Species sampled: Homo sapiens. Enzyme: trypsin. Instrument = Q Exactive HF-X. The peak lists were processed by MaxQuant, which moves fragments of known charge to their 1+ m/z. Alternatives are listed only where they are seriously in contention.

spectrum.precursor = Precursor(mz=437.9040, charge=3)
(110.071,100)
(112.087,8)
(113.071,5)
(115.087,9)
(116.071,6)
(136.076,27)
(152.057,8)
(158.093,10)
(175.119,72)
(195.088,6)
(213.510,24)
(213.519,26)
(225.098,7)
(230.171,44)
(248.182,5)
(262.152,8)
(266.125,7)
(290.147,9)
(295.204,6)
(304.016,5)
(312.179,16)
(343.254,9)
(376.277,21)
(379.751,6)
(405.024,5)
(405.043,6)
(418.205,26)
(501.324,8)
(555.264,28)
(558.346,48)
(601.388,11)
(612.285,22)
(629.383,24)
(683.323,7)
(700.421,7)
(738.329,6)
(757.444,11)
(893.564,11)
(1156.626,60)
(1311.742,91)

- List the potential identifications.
  * [+229.1629]-LTGGAAGHQDR 0.99

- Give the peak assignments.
  imm. H = 110.07, imm. R-NH3 = 112.09, y1-NH3 = 158.09, y1 = 175.12, internal GH = 195.09, tag ion = 230.17, internal HQ = 266.13, y2 = 290.15, b1 = 343.25, y3 = 418.21, b3 = 501.32, y4 = 555.26, b4 = 558.35, a5 = 601.39, y5 = 612.29, b5 = 629.38, y6 = 683.32, b6 = 700.42, b7 = 757.44

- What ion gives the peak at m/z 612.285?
  You are looking at y5 at m/z 612.285, which corresponds to the last 5 residues (GHQDR), charge 1+.

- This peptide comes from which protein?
  Ly6/PLAUR domain-containing protein 3 (LYPD3, O95274), residues 296 to 306.

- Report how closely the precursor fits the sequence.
  Theoretical m/z = 437.9037, thus error = +0.6 ppm.